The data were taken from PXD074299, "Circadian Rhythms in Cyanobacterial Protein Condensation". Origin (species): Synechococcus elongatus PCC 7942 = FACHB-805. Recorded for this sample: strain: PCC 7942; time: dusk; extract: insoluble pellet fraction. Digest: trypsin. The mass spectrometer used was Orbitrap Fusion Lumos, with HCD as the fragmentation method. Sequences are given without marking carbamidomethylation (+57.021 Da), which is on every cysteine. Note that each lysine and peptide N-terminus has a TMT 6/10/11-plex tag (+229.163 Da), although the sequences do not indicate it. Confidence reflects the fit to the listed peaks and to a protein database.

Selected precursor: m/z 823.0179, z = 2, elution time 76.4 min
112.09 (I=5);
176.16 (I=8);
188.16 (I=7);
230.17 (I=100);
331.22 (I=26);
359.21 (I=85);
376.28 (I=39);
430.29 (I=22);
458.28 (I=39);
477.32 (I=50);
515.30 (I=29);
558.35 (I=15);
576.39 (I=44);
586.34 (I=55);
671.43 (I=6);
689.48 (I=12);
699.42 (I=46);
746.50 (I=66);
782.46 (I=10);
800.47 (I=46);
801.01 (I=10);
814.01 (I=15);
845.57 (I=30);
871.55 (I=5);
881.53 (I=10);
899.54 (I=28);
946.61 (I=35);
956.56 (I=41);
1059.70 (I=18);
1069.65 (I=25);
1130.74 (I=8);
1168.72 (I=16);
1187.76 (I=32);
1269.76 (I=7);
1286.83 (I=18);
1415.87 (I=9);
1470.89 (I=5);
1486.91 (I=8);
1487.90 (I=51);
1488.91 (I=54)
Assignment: EVGALTVGIVTK
Certainty: firm
Precursor mass error: -0.9 ppm; Intensity explained: 86%; Backbone bonds with an ion: 11 of 11; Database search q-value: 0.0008; Protein: Cell division protein FtsZ (ftsZ, O85785); Position in protein: 149-160
Assignments: intact tag = 230.17 | a1+ = 331.22 | b1+ = 359.21 | y1+ = 376.28 | a2+ = 430.29 | b2+ = 458.28 | y2+ = 477.32 | b3+ = 515.30 | a4+ = 558.35 | y3+ = 576.39 | b4+ = 586.34 | a5+ = 671.43 | y4+ = 689.48 | b5+ = 699.42 | y5+ = 746.50 | b6-H2O+ = 782.46 | b6+ = 800.47 | prec-H2O++ = 814.01 | y6+ = 845.57 | a7+ = 871.55 | b7-H2O+ = 881.53 | b7+ = 899.54 | y7+ = 946.61 | b8+ = 956.56 | y8+ = 1059.70 | b9+ = 1069.65 | y9+ = 1130.74 | b10+ = 1168.72 | y10+ = 1187.76 | b11+ = 1269.76 | y11+ = 1286.83